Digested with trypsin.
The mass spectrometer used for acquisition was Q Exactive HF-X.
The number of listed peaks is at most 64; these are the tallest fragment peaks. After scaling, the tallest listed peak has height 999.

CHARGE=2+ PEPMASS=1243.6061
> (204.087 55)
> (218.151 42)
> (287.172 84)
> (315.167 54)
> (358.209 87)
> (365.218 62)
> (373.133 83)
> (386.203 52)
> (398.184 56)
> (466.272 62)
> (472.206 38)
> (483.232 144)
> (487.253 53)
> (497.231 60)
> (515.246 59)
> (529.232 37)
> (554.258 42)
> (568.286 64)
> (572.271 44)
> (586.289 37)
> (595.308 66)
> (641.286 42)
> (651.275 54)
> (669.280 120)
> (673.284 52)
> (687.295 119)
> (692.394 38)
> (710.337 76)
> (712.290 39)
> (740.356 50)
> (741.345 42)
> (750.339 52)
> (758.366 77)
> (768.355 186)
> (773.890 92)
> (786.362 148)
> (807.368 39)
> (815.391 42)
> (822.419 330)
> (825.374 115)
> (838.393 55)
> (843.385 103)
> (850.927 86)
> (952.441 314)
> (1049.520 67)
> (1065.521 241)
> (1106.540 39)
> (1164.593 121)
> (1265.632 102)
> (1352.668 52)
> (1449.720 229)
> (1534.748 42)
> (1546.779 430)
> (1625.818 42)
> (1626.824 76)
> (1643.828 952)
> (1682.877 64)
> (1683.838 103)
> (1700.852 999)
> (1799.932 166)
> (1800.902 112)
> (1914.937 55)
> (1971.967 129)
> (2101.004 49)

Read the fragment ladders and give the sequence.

A neutral mass of 2485.198 Da follows from the precursor at m/z 1243.6061 with charge 2+.

With water plus a proton (19.018) as the starting point, the y ladder from the C-terminus reads:
y2 218.151: +199.133 = tentatively A + K, order unknown
y3 365.218: +147.067 = F
y4 466.272: +101.054 = T
y5 595.308: +129.036 = E
y6 710.337: +115.029 = perhaps D
y7 838.393: +128.056 = Q
y8 952.441: +114.048 = N
y9 1065.521: +113.080 = L/I
y10 1164.593: +99.072 = V
y11 1265.632: +101.039 = T
y12 1352.668: +87.036 = S
y13 1449.720: +97.052 = P
y14 1546.779: +97.059 = P
y15 1643.828: +97.049 = P
y16 1700.852: +57.024 = G
y17 1799.932: +99.080 = V
y19 1971.967: +172.035 = tentatively D + G, order unknown
y20 2101.004: +129.037 = E
Gap between the last y ion and the whole peptide (MH+): 385.20 = a gap of unknown composition

Beginning at a proton (1.007), read the b ions from the N-terminus:
b? 315.167: +314.160 = tentatively K + W, order unknown
b? 386.203: +71.036 = A
b? 515.246: +129.043 = E
b? 572.271: +57.025 = G
b? 687.295: +115.024 = D
b? 786.362: +99.067 = V
b? 843.385: +57.023 = G

Putting the steps together: [314.160]AEGDVGPPPSTVLNQ[115.029]ETF[199.133]. This is not a full sequence. Read L as L or I.

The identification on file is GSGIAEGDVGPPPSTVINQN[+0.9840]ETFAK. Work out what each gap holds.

314.160: GSGI, 314.159 by calculation
115.029: N[+0.9840], 115.027 by calculation
199.133: AK, 199.132 by calculation
The peptide's calculated mass is 2485.197 Da.

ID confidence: 99%
Fragment ions: 218.151 y2; 287.172 a4; 315.167 b4; 358.209 a5; 365.218 y3; 373.133 internal-QN[+0.9840]E; 386.203 b5; 466.272 y4; 487.253 a6; 497.231 b6-H2O; 515.246 b6; 554.258 b7-H2O; 572.271 b7; 595.308 y5; 669.280 b8-H2O; 687.295 b8; 710.337 y6; 758.366 a9; 768.355 b9-H2O; 773.890 y14++; 786.362 b9; 815.391 a10; 822.419 y15++; 825.374 b10-H2O; 838.393 y7; 843.385 b10; 850.927 y16++; 952.441 y8; 1065.521 y9; 1164.593 y10; 1265.632 y11; 1352.668 y12; 1449.720 y13; 1546.779 y14; 1625.818 y15-H2O; 1626.824 y15-H2O M+1; 1643.828 y15; 1683.838 y16-NH3; 1700.852 y16; 1799.932 y17; 1914.937 y18; 1971.967 y19; 2101.004 y20